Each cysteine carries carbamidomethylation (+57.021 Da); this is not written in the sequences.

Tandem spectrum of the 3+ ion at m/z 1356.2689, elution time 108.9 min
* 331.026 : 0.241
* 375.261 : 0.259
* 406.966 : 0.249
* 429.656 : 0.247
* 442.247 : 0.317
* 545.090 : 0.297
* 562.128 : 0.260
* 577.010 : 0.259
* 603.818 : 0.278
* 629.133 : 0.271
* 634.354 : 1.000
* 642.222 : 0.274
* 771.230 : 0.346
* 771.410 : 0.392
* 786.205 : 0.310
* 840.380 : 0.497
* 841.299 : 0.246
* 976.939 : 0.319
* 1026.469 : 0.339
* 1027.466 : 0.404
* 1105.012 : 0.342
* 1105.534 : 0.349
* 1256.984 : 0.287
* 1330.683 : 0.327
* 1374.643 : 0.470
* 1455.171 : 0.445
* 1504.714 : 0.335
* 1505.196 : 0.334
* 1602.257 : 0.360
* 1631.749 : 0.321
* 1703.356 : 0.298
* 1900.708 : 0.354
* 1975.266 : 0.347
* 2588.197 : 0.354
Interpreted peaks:
634.354: y6
771.410: y7 +H
840.380: y15(2+)
976.939: y17(2+) +SW
1026.469: y18(2+) +V
1374.643: y25(2+)
1602.257: y29(2+)
Best hit: DSCQGDSGGPVVCNGQLQGVVSWGYGCAERDHPGVYAK
Certainty: tentative
Measured neutral mass: 4065.785 Da

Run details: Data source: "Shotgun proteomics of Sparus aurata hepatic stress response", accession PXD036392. The sample was prepared from Sparus aurata. Sample conditions: material: liver; trial: net handling; time: 45 days. For digestion, trypsin was used. Data were collected on Q Exactive.